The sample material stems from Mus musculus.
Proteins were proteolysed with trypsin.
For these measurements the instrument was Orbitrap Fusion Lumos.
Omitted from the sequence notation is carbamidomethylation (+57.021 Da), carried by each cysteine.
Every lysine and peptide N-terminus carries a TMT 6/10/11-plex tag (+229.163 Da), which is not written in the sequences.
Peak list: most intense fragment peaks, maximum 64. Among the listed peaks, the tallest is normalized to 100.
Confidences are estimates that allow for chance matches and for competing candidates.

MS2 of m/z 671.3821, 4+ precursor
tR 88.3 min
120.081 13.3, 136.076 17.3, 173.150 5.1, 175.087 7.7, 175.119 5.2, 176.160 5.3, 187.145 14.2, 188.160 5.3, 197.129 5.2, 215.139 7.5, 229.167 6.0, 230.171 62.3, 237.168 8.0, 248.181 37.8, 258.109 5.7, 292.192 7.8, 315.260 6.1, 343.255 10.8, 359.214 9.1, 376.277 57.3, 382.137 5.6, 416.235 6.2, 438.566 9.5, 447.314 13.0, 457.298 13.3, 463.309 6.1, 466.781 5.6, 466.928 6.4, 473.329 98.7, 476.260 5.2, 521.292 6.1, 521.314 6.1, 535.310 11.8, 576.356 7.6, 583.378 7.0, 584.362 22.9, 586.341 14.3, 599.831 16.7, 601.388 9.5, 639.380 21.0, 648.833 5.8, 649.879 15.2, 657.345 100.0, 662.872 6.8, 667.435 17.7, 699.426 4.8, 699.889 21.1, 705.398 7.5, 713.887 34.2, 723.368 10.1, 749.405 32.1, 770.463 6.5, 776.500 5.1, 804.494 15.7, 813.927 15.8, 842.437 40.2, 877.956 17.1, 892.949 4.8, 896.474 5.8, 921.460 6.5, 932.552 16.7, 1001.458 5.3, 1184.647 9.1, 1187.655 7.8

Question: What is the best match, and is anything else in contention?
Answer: INPLHQHEDIAEGAITIQPK [99%]

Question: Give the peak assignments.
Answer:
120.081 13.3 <n/a>, 136.076 17.3 <n/a>, 173.150 5.1 <n/a>, 175.087 7.7 <n/a>, 175.119 5.2 <n/a>, 176.160 5.3 <n/a>, 187.145 14.2 <int(IT-CO)>, 188.160 5.3 <n/a>, 197.129 5.2 <int(IT-H2O)>, 215.139 7.5 <int(IT)>, 229.167 6.0 <n/a>, 230.171 62.3 <tag ion>, 237.168 8.0 <y2(2+)>, 248.181 37.8 <n/a>, 258.109 5.7 <int(AEG)>, 292.192 7.8 <n/a>, 315.260 6.1 <a1>, 343.255 10.8 <b1>, 359.214 9.1 <n/a>, 376.277 57.3 <y1>, 382.137 5.6 <int(HED)>, 416.235 6.2 <n/a>, 438.566 9.5 <b9(3+)>, 447.314 13.0 <n/a>, 457.298 13.3 <b2>, 463.309 6.1 <n/a>, 466.781 5.6 <b6(2+)>, 466.928 6.4 <n/a>, 473.329 98.7 <y2>, 476.260 5.2 <b10(3+)>, 521.292 6.1 <n/a>, 521.314 6.1 <n/a>, 535.310 11.8 <b7(2+)>, 576.356 7.6 <n/a>, 583.378 7.0 <y3-H2O>, 584.362 22.9 <y3-NH3>, 586.341 14.3 <n/a>, 599.831 16.7 <b8(2+)>, 601.388 9.5 <y3>, 639.380 21.0 <n/a>, 648.833 5.8 <b9-NH3(2+)>, 649.879 15.2 <n/a>, 657.345 100.0 <b9(2+)>, 662.872 6.8 <n/a>, 667.435 17.7 <b4>, 699.426 4.8 <n/a>, 699.889 21.1 <n/a>, 705.398 7.5 <n/a>, 713.887 34.2 <b10(2+)>, 723.368 10.1 <n/a>, 749.405 32.1 <b11(2+)>, 770.463 6.5 <n/a>, 776.500 5.1 <a5>, 804.494 15.7 <b5>, 813.927 15.8 <b12(2+)>, 842.437 40.2 <b13(2+)>, 877.956 17.1 <b14(2+)>, 892.949 4.8 <n/a>, 896.474 5.8 <n/a>, 921.460 6.5 <n/a>, 932.552 16.7 <b6>, 1001.458 5.3 <n/a>, 1184.647 9.1 <n/a>, 1187.655 7.8 <n/a>

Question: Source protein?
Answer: Metabotropic glutamate receptor 7 (Grm7, Q68ED2), residues 320 to 339.

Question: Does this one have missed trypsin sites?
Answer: It has none.